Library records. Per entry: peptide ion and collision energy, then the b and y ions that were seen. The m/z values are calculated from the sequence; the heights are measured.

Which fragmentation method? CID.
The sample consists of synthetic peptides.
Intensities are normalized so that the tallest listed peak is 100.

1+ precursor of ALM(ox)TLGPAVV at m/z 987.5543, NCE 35
385.245 : 4 (y4)
433.212 : 2 (b4)
442.266 : 6 (y5)
546.296 : 11 (b5)
555.350 : 5 (y6)
603.317 : 10 (b6)
656.398 : 5 (y7)
771.407 : 16 (b8)
803.433 : 3 (y8)
870.475 : 100 (b9)

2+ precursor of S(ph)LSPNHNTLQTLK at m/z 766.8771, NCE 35
260.197 : 1 (y2)
281.090 : 3 (b2)
361.245 : 7 (y3)
368.122 : 2 (b3)
477.772 : 3 (y8^2+)
489.303 : 5 (y4)
534.793 : 3 (y9^2+)
579.217 : 14 (b5)
583.320 : 91 (y10^2+)
602.387 : 4 (y5)
626.836 : 100 (y11^2+)
637.282 : 2 (b11^2+)
683.378 : 49 (y12^2+)
693.824 : 2 (b12^2+)
703.435 : 5 (y6)
716.276 : 4 (b6)
817.478 : 12 (y7)
830.319 : 2 (b7)
931.367 : 1 (b8)
954.537 : 7 (y8)
1044.451 : 3 (b9)
1068.580 : 2 (y9)
1165.632 : 14 (y10)
1172.510 : 5 (b10)
1273.557 : 1 (b11)
1386.641 : 5 (b12)

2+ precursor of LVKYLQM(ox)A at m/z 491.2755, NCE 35
213.160 : 22 (b2)
237.090 : 13 (y2)
341.255 : 7 (b3)
365.149 : 19 (y3)
373.234 : 2 (b6^2+)
385.199 : 2 (y6^2+)
434.733 : 2 (y7^2+)
446.752 : 44 (b7^2+)
478.233 : 5 (y4)
504.318 : 6 (b4)
617.402 : 27 (b5)
641.296 : 34 (y5)
745.461 : 26 (b6)
769.391 : 100 (y6)
868.460 : 4 (y7)

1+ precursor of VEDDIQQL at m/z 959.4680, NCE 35
344.145 : 4 (b3)
388.219 : 14 (y3)
459.172 : 5 (b4)
501.303 : 2 (y4)
572.256 : 16 (b5)
700.315 : 55 (b6)
731.357 : 7 (y6)
828.373 : 100 (b7)

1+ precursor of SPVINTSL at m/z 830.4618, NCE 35
284.160 : 31 (b3)
320.182 : 5 (y3)
397.245 : 50 (b4)
434.225 : 13 (y4)
511.287 : 60 (b5)
547.309 : 38 (y5)
612.335 : 100 (b6)
646.377 : 22 (y6)
699.367 : 54 (b7)
743.430 : 4 (y7)